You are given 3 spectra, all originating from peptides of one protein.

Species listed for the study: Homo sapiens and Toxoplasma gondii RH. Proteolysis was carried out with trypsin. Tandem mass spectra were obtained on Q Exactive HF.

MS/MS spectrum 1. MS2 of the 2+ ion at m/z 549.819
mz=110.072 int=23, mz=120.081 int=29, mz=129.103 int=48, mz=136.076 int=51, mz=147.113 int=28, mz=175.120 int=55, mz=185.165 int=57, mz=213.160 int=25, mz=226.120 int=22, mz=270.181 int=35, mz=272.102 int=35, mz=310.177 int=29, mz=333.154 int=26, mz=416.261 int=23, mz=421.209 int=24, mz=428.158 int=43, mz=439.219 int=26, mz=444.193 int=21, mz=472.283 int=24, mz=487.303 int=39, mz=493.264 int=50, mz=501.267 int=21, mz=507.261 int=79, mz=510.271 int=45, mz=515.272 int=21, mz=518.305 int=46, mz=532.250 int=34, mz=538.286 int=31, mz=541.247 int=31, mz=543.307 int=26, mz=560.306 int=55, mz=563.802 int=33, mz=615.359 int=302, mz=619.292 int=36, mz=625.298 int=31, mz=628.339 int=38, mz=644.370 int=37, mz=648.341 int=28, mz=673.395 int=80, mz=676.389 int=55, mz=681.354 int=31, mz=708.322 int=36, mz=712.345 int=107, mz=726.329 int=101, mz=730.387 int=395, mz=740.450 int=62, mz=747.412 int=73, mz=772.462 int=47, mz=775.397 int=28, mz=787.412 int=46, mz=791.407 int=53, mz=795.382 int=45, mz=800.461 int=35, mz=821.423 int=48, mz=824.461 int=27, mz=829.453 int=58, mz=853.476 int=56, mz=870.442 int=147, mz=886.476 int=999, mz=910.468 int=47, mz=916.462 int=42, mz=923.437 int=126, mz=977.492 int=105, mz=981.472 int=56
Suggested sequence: VIGVDGAAGIAR (99%)
Annotation: 175.120 [y1], 185.165 [a2], 213.160 [b2], 270.181 [b3], 416.261 [y4], 487.303 [y5], 615.359 [y7], 730.387 [y8], 829.453 [y9], 853.476 [b10], 886.476 [y10]

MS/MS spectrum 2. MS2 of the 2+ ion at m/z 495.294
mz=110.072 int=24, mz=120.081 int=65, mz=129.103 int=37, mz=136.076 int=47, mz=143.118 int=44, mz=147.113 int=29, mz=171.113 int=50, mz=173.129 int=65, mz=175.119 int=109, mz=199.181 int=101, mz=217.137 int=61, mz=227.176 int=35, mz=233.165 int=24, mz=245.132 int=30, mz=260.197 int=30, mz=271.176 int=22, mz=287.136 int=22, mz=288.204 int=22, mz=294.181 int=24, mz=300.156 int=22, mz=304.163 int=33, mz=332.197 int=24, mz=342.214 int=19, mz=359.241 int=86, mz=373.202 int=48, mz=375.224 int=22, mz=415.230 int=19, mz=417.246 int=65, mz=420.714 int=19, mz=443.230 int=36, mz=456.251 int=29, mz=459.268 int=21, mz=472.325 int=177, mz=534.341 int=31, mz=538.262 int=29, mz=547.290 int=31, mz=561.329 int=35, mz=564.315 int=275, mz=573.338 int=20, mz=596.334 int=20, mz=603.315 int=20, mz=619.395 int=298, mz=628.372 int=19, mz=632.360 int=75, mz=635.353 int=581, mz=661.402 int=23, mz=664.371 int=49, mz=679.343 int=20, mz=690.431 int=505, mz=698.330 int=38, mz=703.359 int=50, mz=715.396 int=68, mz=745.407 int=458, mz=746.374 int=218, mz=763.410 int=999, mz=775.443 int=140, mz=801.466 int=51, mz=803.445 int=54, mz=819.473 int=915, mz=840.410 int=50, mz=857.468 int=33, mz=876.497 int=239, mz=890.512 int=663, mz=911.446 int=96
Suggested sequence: VAEAFLALR (99%)
Annotation: 120.081 [immonium F], 143.118 [a2], 171.113 [b2], 175.119 [y1], 271.176 [y2-NH3], 288.204 [y2], 300.156 [b3], 332.197 [int(AFL)], 342.214 [y3-NH3], 359.241 [y3], 472.325 [y4], 619.395 [y5], 690.431 [y6], 801.466 [y7-H2O], 819.473 [y7], 890.512 [y8]
Apparently also in the isolation window: LLQAFLER, 2+, precursor 495.29. Ions: 227.176 [b2], 304.163 [y2], 417.246 [y3], 564.315 [y4], 573.338 [b5], 635.353 [y5], 763.410 [y6], 876.497 [y7]

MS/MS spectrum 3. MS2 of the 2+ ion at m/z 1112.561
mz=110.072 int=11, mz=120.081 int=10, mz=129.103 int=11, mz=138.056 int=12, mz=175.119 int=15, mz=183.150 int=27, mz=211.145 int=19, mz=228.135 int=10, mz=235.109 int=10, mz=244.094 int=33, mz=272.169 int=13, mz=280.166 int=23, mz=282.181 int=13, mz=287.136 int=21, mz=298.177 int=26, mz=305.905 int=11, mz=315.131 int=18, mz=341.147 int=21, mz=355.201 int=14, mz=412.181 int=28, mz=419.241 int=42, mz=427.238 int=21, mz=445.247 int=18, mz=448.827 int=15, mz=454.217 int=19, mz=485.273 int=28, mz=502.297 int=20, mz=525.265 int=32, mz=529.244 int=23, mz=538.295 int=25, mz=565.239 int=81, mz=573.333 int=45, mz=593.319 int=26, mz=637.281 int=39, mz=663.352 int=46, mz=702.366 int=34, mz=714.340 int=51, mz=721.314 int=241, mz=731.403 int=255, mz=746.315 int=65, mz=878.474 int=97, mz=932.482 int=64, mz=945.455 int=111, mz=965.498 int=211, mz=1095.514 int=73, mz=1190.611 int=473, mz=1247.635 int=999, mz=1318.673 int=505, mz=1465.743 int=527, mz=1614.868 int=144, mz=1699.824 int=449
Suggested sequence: AGDAPISFFAGPQSFGTAQNLK (99%)
Annotation: 120.081 [immonium F], 129.103 [y1-H2O], 183.150 [int(PI-CO)], 211.145 [int(PI)], 228.135 [int(NL)], 235.109 [int(SF)], 244.094 [b3], 280.166 [int(PIS-H2O)], 282.181 [int(API)], 287.136 [a4], 298.177 [int(PIS)], 315.131 [b4], 341.147 [int(GDAP)], 412.181 [b5], 445.247 [int(PISF)], 485.273 [y4-NH3], 502.297 [y4], 525.265 [b6], 573.333 [y5], 663.352 [int(PISFFA)], 731.403 [y7], 878.474 [y8], 965.498 [y9], 1190.611 [y11], 1247.635 [y12], 1318.673 [y13], 1465.743 [y14], 1699.824 [y16]

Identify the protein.
Histone arginine methyltransferase PRMT3 (BN1205_056120, B9QIS1, Toxoplasma gondii).

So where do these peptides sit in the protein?
VAEAFLALR (224-232), VIGVDGAAGIAR (400-411), AGDAPISFFAGPQSFGTAQNLK (638-659).

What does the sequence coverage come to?
43 of 802 residues; coverage 5%.